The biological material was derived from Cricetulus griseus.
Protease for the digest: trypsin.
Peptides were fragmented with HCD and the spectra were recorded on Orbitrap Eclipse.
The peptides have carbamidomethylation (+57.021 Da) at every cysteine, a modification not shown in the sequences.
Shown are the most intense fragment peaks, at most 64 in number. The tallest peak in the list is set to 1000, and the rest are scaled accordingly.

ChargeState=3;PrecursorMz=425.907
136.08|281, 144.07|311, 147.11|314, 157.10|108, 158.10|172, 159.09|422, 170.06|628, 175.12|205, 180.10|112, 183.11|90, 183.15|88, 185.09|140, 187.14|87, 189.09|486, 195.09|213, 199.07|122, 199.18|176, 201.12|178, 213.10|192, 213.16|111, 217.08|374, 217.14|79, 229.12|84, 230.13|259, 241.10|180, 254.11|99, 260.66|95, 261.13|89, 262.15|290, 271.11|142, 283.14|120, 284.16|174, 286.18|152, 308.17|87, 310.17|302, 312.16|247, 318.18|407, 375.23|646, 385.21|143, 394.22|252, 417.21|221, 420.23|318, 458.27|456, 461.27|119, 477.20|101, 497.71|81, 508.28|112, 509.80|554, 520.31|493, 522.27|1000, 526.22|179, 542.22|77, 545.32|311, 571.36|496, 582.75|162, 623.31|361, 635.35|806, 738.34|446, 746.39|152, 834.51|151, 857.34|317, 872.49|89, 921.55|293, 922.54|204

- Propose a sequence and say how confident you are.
  WAPSSVKPIYK
Estimated confidence: almost certain

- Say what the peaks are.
  y1 147.11
y2 310.17
y4 520.31
y4++ 260.66
y7 834.51
y8++ 461.27
y9++ 509.80
y10++ 545.32
a2 230.13
prec-NH3+++ 420.23
imm. Y 136.08
imm. W 159.09
Apparently also in the isolation window: DTLM[Oxidation]ISR, 2+, precursor 426.22. Ions: y1 175.12, b2 217.08, y2 262.15, y3 375.23, b4 477.20, y4 522.27, y5 635.35